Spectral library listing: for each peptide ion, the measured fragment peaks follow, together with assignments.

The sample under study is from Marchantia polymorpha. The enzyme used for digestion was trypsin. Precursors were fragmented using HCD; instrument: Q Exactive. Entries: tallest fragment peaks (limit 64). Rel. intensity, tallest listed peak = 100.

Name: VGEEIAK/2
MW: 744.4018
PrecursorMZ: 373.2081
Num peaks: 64
101.0715 6
102.0557 7 immonium E
110.0718 3
115.0876 2
120.0813 27
126.0558 3
129.1028 33 a2
130.0868 6 y1-17
143.1183 3
147.1132 15 y1
156.0772 4
157.0977 19 b2
159.0770 5 int(GE-28)
167.0819 5
170.0927 3
171.0768 4
175.1194 17
183.1136 3
187.0720 20 int(GE)
197.1292 3
198.0881 4
200.1398 6 y2-18
201.1238 3 y2-17
215.1387 2 int(EI-28)
218.1505 39 y2
219.1506 13
243.1330 3 int(EI)
244.1298 23
259.0928 7 int(EE)
276.1673 9
285.0103 8
286.0107 11
287.0079 17
288.0077 3
288.2035 14
309.1193 4
316.1146 34 int(GEE)
327.1320 3
331.2347 14 y3
355.0719 4
356.0717 7
357.0686 15
358.0670 4
363.7173 11
364.6955 4 precursor-17^2+
387.1510 7
401.2046 5
401.2876 7
416.2612 3
429.1985 8 int(GEEI)
442.2694 3 y4-18
460.2778 13 y4
472.2395 4
487.3001 6
500.2344 4
501.2692 5
512.3198 5
529.3474 4
571.3108 3 y5-18
589.3209 13 y5
600.3367 2
616.3814 3
628.3279 3 y6-18
646.3425 100 y6
Est. probability: 99%

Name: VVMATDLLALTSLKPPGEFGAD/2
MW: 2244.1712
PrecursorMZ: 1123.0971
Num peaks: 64
101.0715 3
104.0532 3 immonium M
120.0815 6 immonium F
129.1028 6
136.0765 9
159.0769 2
171.1489 2 a2
183.1500 3
199.1449 6 b2
201.1238 3 int(SL)
205.0825 3 y2
210.0261 2
211.1449 4
213.0885 3
215.1406 2 int(LT)
229.1196 3 int(DL)
261.1615 2
268.1665 2
285.1630 3
380.2443 3
381.1790 5 int(PPGE)
383.1950 2
398.2535 2
401.2077 2
409.1738 4 y4
419.1605 4 int(MATD)
462.1996 2
518.2288 3
528.2493 4 int(PPGEF)
617.2972 5 b6
628.3104 2
631.3130 3
645.3247 3
656.3119 5
684.3859 3
685.3643 3
692.2906 6 y7
693.2789 2
716.3694 5
726.3973 3
730.3821 8 b7
744.3945 4
784.4060 3
789.3435 100 y8
790.2065 2
799.4057 3
815.4367 7
843.4733 8 b8
844.4591 3
914.5019 14 b9
915.4857 3
917.4383 15 y9
928.5189 3
1015.5347 2
1027.5798 6 b10
1030.5281 7 y10
1117.5559 9 y11
1138.5347 2
1218.6090 10 y12
1331.6671 5
1332.6866 3
1402.7192 5 y14
1403.6946 5
1515.7848 2
Est. probability: 99%

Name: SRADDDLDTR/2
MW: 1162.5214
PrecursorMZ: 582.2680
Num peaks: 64
101.0717 32
102.0556 2
104.0712 7
112.0877 2 immonium R-17
115.0873 1
120.0815 3
129.0668 1
129.1029 1
130.0506 2
148.0610 9
155.0819 1
158.0930 3 y1-17
171.1498 22
172.1090 2
173.1298 1
175.1195 8 y1
178.0543 2
182.0931 2
183.0776 3
199.1448 7
200.1034 6
203.0671 1
203.1039 2
207.1135 23
217.1198 3
220.1550 17
227.1147 6 b2-17
232.1405 3
235.1086 15
244.1422 2 b2
252.1361 2
259.1416 3 y2-17
276.1381 4
276.1674 100 y2
312.1205 3
329.1462 12
330.1360 3
331.1345 1
343.2108 3
347.1573 7
363.1673 15
375.1682 3
430.2075 5 b4
434.2058 7
504.2809 6 y4
531.2867 3
532.2950 3
545.2341 8 b5
573.7655 2
619.3066 5 y5
660.2605 13 b6
734.3342 4 y6
760.3528 2
761.3676 4
773.3399 2 b7
816.3800 3
849.3636 2 y7
871.3445 2 b8-17
876.3819 2
888.3727 51 b8
920.3974 5 y8
945.3909 2
962.4213 5
963.4239 21
Est. probability: 99%

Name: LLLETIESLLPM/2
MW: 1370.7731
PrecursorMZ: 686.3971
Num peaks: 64
101.0713 2
109.0644 1
118.0865 5
120.0809 5
133.0864 4
136.0762 2
143.1184 3
150.0588 1 y1
171.1130 2
173.0929 2
173.1297 3 int(SL-28)
177.1127 2
187.1452 2
197.1305 1
199.1812 4 a2
201.1062 2
201.1246 4 int(SL)
211.1449 1 int(LP)
227.1754 5 b2
229.1193 3
243.1347 3 int(LE)
247.1111 100 y2
249.1080 1
251.1026 8
279.0991 3
286.1404 3
296.1974 1
300.1579 2
326.1716 3 int(LET-18)
340.2609 2 b3
342.2031 1
343.1627 2
344.1831 2 int(LET)
346.1753 2
360.1961 3 y3
362.1337 5
380.1463 4
399.2251 2
409.2811 3
425.2400 2
439.2540 3
457.2647 1 int(LLET)
469.3041 2 b4
475.2190 3
522.3659 3
538.3239 2
552.3391 4 b5-18
570.3524 2 b5
621.3609 2
639.3727 3
640.3672 2
651.4100 2
665.4196 4 b6-18
668.4535 2
681.3715 2
683.4368 2 b6
734.4459 3
752.4497 2
768.4104 3
838.3949 2
863.4830 2
865.5276 1
881.4919 4
976.5629 2
Est. probability: 99%